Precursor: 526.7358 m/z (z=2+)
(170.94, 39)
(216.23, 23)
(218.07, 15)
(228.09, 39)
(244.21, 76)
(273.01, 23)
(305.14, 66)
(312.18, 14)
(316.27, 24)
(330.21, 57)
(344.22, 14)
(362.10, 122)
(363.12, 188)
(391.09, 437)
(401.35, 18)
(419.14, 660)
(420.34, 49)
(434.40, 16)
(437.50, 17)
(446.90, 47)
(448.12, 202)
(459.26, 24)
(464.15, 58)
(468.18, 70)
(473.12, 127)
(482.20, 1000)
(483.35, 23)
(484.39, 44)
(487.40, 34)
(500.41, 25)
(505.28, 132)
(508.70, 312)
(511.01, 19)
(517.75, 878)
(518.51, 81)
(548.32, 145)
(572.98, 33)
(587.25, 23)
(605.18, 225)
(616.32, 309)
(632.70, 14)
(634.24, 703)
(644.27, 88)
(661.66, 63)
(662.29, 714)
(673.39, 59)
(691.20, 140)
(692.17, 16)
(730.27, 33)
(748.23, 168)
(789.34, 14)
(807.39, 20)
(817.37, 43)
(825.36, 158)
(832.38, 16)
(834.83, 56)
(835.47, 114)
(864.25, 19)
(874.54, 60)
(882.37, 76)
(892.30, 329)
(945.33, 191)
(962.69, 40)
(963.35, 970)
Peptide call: GLGYGGEGGSGAA (very high)
Matched intensity: 74%; Bond coverage: 11 of 12; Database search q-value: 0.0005; Measured neutral mass: 1051.457 Da
Peak labels:
(170.94, 39) "b2"
(216.23, 23) "unknown"
(218.07, 15) "y3"
(228.09, 39) "b3"
(244.21, 76) "unknown"
(273.01, 23) "unknown"
(305.14, 66) "y4"
(312.18, 14) "unknown"
(316.27, 24) "unknown"
(330.21, 57) "unknown"
(344.22, 14) "unknown"
(362.10, 122) "y5"
(363.12, 188) "a4"
(391.09, 437) "b4"
(401.35, 18) "unknown"
(419.14, 660) "y6"
(420.34, 49) "y6 isotope"
(434.40, 16) "unknown"
(437.50, 17) "unknown"
(446.90, 47) "unknown"
(448.12, 202) "b5"
(459.26, 24) "unknown"
(464.15, 58) "unknown"
(468.18, 70) "unknown"
(473.12, 127) "unknown"
(482.20, 1000) "unknown"
(483.35, 23) "unknown"
(484.39, 44) "unknown"
(487.40, 34) "unknown"
(500.41, 25) "unknown"
(505.28, 132) "b6"
(508.70, 312) "unknown"
(511.01, 19) "unknown"
(517.75, 878) "p-H2O++"
(518.51, 81) "unknown"
(548.32, 145) "y7"
(572.98, 33) "unknown"
(587.25, 23) "y8-H2O"
(605.18, 225) "y8"
(616.32, 309) "b7-H2O"
(632.70, 14) "unknown"
(634.24, 703) "b7"
(644.27, 88) "y9-H2O"
(661.66, 63) "unknown"
(662.29, 714) "y9"
(673.39, 59) "unknown"
(691.20, 140) "b8"
(692.17, 16) "b8 isotope"
(730.27, 33) "b9-H2O"
(748.23, 168) "b9"
(789.34, 14) "unknown"
(807.39, 20) "unknown"
(817.37, 43) "b10-H2O"
(825.36, 158) "y10"
(832.38, 16) "unknown"
(834.83, 56) "unknown"
(835.47, 114) "b10"
(864.25, 19) "unknown"
(874.54, 60) "unknown"
(882.37, 76) "y11"
(892.30, 329) "b11"
(945.33, 191) "b12-H2O"
(962.69, 40) "unknown"
(963.35, 970) "b12"

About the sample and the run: Material from Nephila pilipes was analysed. The protein sample was treated with trypsin for digestion. Acquisition was done on LTQ Orbitrap. MS2 resolution: low (0.5 m/z tolerance).